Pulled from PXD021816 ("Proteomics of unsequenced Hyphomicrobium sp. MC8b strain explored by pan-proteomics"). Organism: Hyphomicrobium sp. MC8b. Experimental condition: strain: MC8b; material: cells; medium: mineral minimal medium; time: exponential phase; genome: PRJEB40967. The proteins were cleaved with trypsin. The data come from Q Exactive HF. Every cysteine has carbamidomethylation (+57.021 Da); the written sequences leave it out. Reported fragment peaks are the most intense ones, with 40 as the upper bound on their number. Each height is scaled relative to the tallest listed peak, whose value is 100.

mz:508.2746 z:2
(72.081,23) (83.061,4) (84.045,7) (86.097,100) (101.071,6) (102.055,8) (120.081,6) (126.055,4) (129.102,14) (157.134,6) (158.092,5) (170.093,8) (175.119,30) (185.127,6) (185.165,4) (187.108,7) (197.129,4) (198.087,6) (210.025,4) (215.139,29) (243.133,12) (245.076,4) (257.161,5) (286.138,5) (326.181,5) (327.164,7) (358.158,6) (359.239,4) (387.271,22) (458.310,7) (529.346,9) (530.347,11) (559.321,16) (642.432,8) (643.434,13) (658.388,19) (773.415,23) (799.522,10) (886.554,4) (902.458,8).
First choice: LEDVGDLVR
Estimated confidence: high, 99%
Mass error: +0.1 ppm; Cleavages seen: 6 of 8; Protein match: DNA-binding transcriptional regulator NtrC (ntrC, N0BB27); Location: 315-323
Annotated peaks:
72.081	V immonium
84.045	E-H2O immonium
86.097	L/I immonium
102.055	E immonium
158.092	y1-NH3
175.119	y1
215.139	a2
243.133	b2
245.076	internal ED
257.161	y2-NH3
286.138	internal GDL
358.158	b3
387.271	y3
559.321	y5
658.388	y6
773.415	y7
902.458	y8
Likely also present: QSGVLAVALR, charge 2, m/z 507.31; its peaks: y3 359.239, y4 458.310, y5 529.346, y6 642.432